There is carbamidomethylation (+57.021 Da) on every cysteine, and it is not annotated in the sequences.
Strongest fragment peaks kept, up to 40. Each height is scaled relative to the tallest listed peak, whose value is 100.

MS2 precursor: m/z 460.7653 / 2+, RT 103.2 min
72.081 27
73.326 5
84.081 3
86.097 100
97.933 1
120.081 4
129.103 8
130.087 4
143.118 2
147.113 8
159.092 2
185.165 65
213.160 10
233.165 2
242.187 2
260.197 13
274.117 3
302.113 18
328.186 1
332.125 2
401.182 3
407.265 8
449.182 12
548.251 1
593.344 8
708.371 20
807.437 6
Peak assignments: 72.081: Imm-V, 84.081: Imm-K-17, 86.097: Imm-L/I, 120.081: Imm-F, 129.103: y1-18, 130.087: y1-17, 147.113: y1, 159.092: Imm-W, 185.165: a2, 213.160: b2, 242.187: y2-18, 260.197: y2, 274.117: internal DW-28, 302.113: internal DW, 328.186: b3, 401.182: internal VDW, 407.265: y3, 449.182: internal DWF, 548.251: internal VDWF, 593.344: y4, 708.371: y5, 807.437: y6
Proposed sequence: LVDWFLK [0.99]
Mods: none
Chemical formula: C47H69N9O10
Error: -0.8 ppm
Explained intensity: 96%
Bond coverage: 6 of 6
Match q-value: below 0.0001
From protein: Alkylglycerone-phosphate synthase (NEMVEDRAFT_v1g240794, A7RUJ7)
Organism: Nematostella vectensis
Order taken from the database: none

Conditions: Species of origin: Nematostella vectensis. Digestion of the proteins employed trypsin. Note that the data were acquired on Q Exactive with HCD fragmentation.